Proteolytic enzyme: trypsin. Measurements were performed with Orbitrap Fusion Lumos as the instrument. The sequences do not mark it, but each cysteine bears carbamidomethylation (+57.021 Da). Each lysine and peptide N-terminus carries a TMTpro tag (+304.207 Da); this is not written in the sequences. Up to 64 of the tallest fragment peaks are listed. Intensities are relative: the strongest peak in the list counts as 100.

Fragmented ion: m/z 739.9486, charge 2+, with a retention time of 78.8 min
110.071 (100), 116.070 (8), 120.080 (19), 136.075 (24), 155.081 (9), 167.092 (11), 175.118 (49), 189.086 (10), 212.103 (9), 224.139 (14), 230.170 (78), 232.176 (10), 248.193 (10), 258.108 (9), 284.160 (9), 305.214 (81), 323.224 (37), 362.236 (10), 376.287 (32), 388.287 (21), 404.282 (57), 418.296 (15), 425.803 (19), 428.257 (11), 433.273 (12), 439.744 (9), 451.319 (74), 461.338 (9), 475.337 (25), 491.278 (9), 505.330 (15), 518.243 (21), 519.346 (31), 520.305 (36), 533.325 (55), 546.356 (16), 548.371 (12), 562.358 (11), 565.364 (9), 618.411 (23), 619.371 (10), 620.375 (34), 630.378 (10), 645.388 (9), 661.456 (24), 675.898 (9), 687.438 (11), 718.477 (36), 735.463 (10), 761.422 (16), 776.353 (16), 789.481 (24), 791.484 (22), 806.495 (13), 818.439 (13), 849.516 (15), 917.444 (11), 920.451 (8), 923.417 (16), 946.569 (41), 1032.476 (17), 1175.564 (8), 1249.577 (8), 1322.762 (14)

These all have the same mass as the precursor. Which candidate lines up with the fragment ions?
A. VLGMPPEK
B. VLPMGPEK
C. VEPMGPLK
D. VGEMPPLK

Choice C (VEPMGPLK). For the b and y ions, the match counts are 2 for A, 2 for B, 10 for C and 4 for D.

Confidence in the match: secure, 99%
Ions assigned:
451.319	y1
661.456	y3
718.477	y4
849.516	y5
946.569	y6
404.282	b1
533.325	b2
630.378	b3
761.422	b4
818.439	b5
376.287	a1
505.330	a2
305.214	tag ion